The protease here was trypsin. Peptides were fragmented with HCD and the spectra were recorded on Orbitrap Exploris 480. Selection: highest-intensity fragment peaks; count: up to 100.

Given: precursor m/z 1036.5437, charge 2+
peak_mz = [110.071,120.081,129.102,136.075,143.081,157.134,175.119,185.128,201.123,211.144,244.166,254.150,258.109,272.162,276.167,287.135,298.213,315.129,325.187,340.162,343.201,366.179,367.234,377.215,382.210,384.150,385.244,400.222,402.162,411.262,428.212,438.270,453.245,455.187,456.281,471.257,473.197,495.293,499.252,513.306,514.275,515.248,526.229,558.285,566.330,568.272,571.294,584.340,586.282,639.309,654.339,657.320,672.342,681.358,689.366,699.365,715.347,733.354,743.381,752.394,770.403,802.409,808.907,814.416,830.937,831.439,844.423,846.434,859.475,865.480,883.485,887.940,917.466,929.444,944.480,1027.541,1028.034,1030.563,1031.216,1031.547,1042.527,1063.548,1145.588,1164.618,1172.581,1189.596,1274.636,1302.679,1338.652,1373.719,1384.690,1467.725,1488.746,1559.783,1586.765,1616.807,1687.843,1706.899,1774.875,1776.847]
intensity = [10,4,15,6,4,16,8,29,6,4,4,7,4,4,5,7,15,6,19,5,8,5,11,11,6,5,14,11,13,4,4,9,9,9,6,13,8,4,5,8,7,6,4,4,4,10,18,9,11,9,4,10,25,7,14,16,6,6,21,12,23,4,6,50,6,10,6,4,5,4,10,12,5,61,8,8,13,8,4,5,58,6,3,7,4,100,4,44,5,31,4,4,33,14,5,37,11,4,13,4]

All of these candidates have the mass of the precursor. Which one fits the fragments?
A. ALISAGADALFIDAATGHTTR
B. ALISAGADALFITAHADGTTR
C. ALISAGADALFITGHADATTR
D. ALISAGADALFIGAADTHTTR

Which one? A, ALISAGADALFIDAATGHTTR.

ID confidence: 99%
Assigned peaks: 175.12 -> y1, 276.17 -> y2, 377.22 -> y3, 514.28 -> y4, 571.29 -> y5, 672.34 -> y6, 743.38 -> y7, 814.42 -> y8, 929.44 -> y9, 1042.53 -> y10, 1189.60 -> y11, 1302.68 -> y12, 1373.72 -> y13, 1488.75 -> y14, 1559.78 -> y15, 1616.81 -> y16, 808.91 -> y16(2+), 1687.84 -> y17, 844.42 -> y17(2+), 1774.88 -> y18, 887.94 -> y18(2+), 944.48 -> y19(2+), 185.13 -> b2, 298.21 -> b3, 385.24 -> b4, 456.28 -> b5, 513.31 -> b6, 584.34 -> b7, 699.37 -> b8, 770.40 -> b9, 883.49 -> b10, 1030.56 -> b11, 367.23 -> b4-H2O, 438.27 -> b5-H2O, 495.29 -> b6-H2O, 566.33 -> b7-H2O, 681.36 -> b8-H2O, 752.39 -> b9-H2O, 865.48 -> b10-H2O, 157.13 -> a2, 1027.54 -> precursor-H2O(2+), 1028.03 -> precursor-NH3(2+), 143.08 -> internal-AA, 201.12 -> internal-IS, 254.15 -> internal-ISA-H2O, 258.11 -> internal-ADA, 272.16 -> internal-ISA, 287.14 -> internal-SAGA, 315.13 -> internal-AGAD, 340.16 -> internal-HTT, 110.07 -> H immonium, 120.08 -> F immonium